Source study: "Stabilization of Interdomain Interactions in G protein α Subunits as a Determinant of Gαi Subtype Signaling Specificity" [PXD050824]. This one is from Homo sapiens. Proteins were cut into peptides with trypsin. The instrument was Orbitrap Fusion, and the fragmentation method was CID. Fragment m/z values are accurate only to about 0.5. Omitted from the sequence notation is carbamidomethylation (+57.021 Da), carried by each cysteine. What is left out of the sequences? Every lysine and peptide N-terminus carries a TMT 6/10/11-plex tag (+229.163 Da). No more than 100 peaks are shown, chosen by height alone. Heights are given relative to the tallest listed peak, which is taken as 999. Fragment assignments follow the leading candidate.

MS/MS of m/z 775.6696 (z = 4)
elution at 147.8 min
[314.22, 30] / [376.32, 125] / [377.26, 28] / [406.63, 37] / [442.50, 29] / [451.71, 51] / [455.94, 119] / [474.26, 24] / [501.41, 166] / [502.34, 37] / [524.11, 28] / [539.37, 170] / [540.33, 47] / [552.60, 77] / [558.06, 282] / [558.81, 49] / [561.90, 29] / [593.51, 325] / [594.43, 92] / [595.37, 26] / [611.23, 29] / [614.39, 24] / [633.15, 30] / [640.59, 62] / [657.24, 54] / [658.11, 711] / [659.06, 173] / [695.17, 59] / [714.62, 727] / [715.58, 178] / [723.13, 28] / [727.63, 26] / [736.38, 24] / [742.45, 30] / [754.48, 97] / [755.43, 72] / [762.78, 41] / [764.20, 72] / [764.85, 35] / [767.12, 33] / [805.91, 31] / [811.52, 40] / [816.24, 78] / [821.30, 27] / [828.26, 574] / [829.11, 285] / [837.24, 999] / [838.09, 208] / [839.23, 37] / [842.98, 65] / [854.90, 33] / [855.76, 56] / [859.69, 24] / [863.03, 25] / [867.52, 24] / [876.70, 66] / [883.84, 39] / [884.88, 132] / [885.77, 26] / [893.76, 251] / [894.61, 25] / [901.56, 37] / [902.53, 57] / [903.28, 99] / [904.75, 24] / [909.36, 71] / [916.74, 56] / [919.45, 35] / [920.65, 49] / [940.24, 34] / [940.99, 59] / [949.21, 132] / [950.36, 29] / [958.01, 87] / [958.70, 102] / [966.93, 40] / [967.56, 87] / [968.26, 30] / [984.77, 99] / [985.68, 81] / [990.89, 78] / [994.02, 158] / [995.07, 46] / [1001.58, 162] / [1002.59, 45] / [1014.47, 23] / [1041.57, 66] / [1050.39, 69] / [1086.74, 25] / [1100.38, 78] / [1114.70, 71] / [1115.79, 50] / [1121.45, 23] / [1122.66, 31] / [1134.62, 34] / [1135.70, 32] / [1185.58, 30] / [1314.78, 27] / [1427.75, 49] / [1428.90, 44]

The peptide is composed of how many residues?
It contains 23 residues.

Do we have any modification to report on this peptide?
No, none to report.

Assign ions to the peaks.
376.32,y(1) +K
539.37,y(2) +Y
754.48,y(4) +NT
901.56,y(5) +F
837.24,y(12)^2
893.76,y(13)^2 +I
958.01,y(14)^2 +E
994.02,y(15)^2 +A
614.39,b(4)
742.45,b(5) +Q
902.53,b(6) +C
1001.58,b(7) +V
501.41,b(7)^2
1114.70,b(8) +L
558.06,b(8)^2
1185.58,b(9) +A
593.51,b(9)^2
1314.78,b(10) +E
658.11,b(10)^2
1427.75,b(11) +I
714.62,b(11)^2
828.26,y(12)-H2O^2
949.21,y(14)-H2O^2
377.26,y(1) 13C
540.33,y(2) 13C
1002.59,b(7) 13C
1115.79,b(8) 13C
1428.90,b(11) 13C

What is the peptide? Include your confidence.
EALAQCVLAEIPQQVVGYFNTYK, probability 0.99

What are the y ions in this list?
y1, y2, y4, y5, y12, y13, y14 and y15.

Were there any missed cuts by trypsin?
None.

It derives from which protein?
Copine-3 (CPNE3, O75131), residues 501 to 523.